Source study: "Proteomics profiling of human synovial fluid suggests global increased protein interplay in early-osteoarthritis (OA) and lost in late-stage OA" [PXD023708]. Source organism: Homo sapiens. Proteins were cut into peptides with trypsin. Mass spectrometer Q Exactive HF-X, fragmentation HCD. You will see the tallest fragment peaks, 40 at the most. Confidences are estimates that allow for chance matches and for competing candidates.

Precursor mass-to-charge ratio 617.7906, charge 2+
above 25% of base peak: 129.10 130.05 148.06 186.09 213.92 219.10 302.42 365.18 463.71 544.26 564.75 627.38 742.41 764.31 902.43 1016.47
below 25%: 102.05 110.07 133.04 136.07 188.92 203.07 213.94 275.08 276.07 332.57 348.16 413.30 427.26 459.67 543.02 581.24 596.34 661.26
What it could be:
#1 KLGQSLDC[Carbamidomethyl]NAE [99%]
Molecular formula: C49H83N15O20S | Calculated monoisotopic mass: 1233.5660 Da | Explained intensity: 36% | Backbone bonds with an ion: 6 of 10 | Protein: Kininogen-1 (KNG1, P01042) | Organism: Homo sapiens | Cleavage: one end was not made by the enzyme | Residues whose order the peaks leave open: K1-Q4, S5-L6
Ions assigned: 102.05: Imm-E; 130.05: y1-H2O; 133.04: Imm-C(cam); 148.06: y1; 219.10: y2; 427.26: b4; 544.26: b10²⁺; 627.38: b6; 742.41: b7; 902.43: b8; 1016.47: b9